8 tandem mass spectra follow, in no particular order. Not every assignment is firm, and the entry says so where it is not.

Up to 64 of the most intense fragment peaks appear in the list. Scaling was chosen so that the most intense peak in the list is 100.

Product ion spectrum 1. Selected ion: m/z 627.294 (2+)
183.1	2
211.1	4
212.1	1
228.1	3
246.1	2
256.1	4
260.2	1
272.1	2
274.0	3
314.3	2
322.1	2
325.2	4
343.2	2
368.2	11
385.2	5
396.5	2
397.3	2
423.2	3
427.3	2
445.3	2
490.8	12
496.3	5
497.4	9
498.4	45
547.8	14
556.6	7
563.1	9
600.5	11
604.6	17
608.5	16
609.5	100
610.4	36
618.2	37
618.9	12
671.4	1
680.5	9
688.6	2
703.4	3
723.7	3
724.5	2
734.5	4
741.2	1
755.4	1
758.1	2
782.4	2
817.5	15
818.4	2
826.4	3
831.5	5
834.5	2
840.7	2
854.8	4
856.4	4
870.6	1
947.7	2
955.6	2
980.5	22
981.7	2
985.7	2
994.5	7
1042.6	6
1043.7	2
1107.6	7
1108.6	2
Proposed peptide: [Carbamidomethyl]-SEYHEQYLK
Probability correct: 65%
Peak assignments: 256.1 b2-H2O, 260.2 y2, 423.2 y3, 490.8 y7²⁺, 618.2 parent-H2O²⁺, 680.5 y5, 703.4 b5, 817.5 y6, 818.4 y6+i, 831.5 b6, 980.5 y7, 981.7 y7+i, 994.5 b7, 1107.6 b8, 1108.6 b8+i

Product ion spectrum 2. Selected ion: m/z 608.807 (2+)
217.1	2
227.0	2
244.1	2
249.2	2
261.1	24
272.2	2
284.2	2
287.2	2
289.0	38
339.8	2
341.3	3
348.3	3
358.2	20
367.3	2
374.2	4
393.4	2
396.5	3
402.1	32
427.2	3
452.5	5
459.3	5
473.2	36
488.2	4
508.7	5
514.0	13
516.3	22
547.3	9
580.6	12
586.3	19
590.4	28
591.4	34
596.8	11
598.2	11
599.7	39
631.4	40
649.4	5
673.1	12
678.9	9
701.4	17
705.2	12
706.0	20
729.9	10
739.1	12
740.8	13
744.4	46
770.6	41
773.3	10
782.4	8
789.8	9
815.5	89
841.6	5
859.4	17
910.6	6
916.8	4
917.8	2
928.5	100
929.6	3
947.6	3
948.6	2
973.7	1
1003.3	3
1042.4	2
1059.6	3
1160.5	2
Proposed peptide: [Delta:H(2)C(2)]-MMIALDGTPNK
Probability correct: 85%
Taxon: Staphylococcus aureus
Peak assignments: 244.1 y2-NH3, 261.1 a2 or y2, 289.0 b2, 341.3 y3-NH3, 358.2 y3, 374.2 a3, 402.1 b3, 459.3 y4, 473.2 b4, 516.3 y5, 586.3 b5, 599.7 parent-H2O²⁺, 631.4 y6, 701.4 b6, 744.4 y7, 815.5 y8, 859.4 b8, 910.6 y9-H2O, 928.5 y9, 929.6 y9+i, 1059.6 y10

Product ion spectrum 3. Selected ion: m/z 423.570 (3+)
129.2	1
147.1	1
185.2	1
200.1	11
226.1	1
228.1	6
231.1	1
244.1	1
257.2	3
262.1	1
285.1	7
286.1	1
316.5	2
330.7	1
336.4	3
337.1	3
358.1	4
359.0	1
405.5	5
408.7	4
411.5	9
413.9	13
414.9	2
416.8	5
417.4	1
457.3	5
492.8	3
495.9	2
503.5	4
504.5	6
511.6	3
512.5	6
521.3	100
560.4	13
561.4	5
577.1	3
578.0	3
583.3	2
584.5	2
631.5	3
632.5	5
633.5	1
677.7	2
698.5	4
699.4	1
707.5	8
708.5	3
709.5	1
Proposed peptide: [Carbamidomethyl]-GLGAGANPEIGKK
Probability correct: 85%
Peak assignments: 200.1 a2, 228.1 b2, 285.1 b3, 336.4 y6²⁺, 457.3 y9²⁺, 492.8 y10²⁺, 521.3 y11²⁺, 578.0 y12²⁺

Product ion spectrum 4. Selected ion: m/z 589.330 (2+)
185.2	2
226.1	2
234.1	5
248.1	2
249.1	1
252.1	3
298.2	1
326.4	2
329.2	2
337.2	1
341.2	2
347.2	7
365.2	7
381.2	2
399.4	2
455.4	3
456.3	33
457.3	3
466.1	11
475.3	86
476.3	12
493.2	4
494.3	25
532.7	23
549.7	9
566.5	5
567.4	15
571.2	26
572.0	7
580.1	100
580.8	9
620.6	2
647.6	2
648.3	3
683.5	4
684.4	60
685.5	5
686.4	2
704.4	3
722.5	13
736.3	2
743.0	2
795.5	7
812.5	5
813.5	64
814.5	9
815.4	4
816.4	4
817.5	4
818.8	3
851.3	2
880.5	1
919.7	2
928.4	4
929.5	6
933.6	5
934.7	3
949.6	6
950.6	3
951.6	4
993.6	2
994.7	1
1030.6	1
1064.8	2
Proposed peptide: LDK[Label:13C(6)15N(2)]EVEGTIR[Label:13C(6)15N(4)]
Probability correct: 99%
Taxon: Staphylococcus aureus
Peak assignments: 185.2 y1, 298.2 y2, 337.2 a3, 347.2 b3-H2O, 365.2 b3, 381.2 y3-H2O, 399.4 y3, 456.3 y4, 457.3 y4+i, 475.3 y8²⁺, 494.3 b4, 532.7 y9²⁺, 567.4 y5-H2O, 580.1 parent-H2O²⁺, 684.4 y6, 685.5 y6+i, 704.4 b6-H2O, 722.5 b6, 795.5 y7-H2O, 813.5 y7, 814.5 y7+i, 949.6 y8, 950.6 y8+i, 993.6 b9, 994.7 b9+i

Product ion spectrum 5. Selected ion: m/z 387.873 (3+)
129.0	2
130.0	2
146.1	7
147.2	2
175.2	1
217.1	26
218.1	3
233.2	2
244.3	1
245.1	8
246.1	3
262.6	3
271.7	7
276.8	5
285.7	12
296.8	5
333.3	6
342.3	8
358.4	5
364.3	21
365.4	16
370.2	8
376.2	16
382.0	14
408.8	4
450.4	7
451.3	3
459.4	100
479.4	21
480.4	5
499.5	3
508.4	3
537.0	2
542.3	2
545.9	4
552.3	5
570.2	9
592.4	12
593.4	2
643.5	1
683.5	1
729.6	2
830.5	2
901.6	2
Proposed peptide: [Delta:H(2)C(2)]-AFTSHLFANK
Probability correct: 75%
Peak assignments: 129.0 y1-H2O, 217.1 a2, 245.1 b2, 276.8 b5-H2O²⁺, 285.7 b5²⁺, 296.8 y5²⁺, 333.3 b6-H2O²⁺, 342.3 b6²⁺, 382.0 parent-H2O³⁺, 408.8 y7²⁺, 450.4 y8-H2O²⁺, 459.4 y8²⁺, 479.4 y4, 480.4 y4+i, 508.4 b9²⁺, 552.3 b5-H2O, 570.2 b5, 592.4 y5, 593.4 y5+i, 683.5 b6, 830.5 b7, 901.6 b8

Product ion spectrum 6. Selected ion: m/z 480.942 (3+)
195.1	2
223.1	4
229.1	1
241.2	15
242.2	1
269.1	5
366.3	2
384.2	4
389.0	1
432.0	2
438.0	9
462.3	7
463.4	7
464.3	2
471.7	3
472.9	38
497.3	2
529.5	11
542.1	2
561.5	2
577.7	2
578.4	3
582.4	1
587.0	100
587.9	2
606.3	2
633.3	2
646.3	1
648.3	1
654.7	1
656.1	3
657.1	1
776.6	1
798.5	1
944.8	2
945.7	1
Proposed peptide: [Delta:H(2)C(2)]-EIDIPASKVPAFK
Probability correct: 80%
Peak assignments: 241.2 a2, 269.1 b2, 384.2 b3, 462.3 y4, 472.9 y9²⁺, 497.3 b4, 529.5 y10²⁺, 561.5 y5, 587.0 y11²⁺

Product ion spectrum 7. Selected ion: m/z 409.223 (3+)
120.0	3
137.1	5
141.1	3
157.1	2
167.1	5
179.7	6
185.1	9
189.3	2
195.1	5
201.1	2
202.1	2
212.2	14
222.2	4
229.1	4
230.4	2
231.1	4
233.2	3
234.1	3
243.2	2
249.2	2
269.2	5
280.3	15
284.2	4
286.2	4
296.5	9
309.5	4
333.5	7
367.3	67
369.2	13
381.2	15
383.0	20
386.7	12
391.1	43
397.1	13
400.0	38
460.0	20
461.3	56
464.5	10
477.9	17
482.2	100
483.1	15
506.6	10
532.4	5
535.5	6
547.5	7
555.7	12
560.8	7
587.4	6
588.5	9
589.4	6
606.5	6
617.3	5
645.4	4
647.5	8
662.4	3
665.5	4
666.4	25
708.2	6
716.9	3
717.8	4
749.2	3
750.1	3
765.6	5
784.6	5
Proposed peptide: K[Label:13C(6)15N(2)]ITEEGVEFR[Label:13C(6)15N(4)]
Probability correct: 90%
Taxon: Staphylococcus aureus
Peak assignments: 120.0 imm. F, 185.1 y1, 233.2 b2-NH3, 296.5 b5-H2O²⁺ or b5-NH3²⁺, 383.0 b7²⁺, 461.3 y3, 617.3 y5, 666.4 b6, 765.6 b7

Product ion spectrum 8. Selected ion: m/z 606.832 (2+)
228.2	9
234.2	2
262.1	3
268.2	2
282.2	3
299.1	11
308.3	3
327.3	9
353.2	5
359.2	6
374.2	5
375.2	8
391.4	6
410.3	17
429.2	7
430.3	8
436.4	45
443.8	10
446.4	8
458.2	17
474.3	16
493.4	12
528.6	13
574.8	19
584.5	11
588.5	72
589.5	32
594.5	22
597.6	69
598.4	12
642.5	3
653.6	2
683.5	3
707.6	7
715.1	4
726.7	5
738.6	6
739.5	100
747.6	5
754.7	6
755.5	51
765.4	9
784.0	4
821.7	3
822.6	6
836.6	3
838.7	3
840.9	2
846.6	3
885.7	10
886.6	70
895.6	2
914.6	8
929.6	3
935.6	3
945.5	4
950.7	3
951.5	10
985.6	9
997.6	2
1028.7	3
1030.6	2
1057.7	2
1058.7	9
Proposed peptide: VGAVMPSGM[Oxidation]VIK[Label:13C(6)15N(2)]
Probability correct: 60%
Other candidates: VGAVM[Oxidation]PSGMVIK[Label:13C(6)15N(2)] (confidence 35%)
The fragments leave the site open.
Taxon: Staphylococcus aureus
Peak assignments for the first candidate: 228.2 b3, 268.2 y2, 327.3 b4, 430.3 a5, 443.8 y8²⁺, 458.2 b5, 493.4 y9²⁺, 597.6 parent-H2O²⁺, 642.5 b7, 755.5 y7, 846.6 b9, 886.6 y8, 945.5 b10, 985.6 y9, 1030.6 a11, 1058.7 b11

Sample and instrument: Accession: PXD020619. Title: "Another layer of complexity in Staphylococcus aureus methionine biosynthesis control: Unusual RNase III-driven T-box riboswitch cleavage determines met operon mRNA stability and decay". Source organism: Staphylococcus aureus subsp. aureus str. Newman. Protein digestion was performed with trypsin. MS2 resolution: low (0.5 m/z tolerance).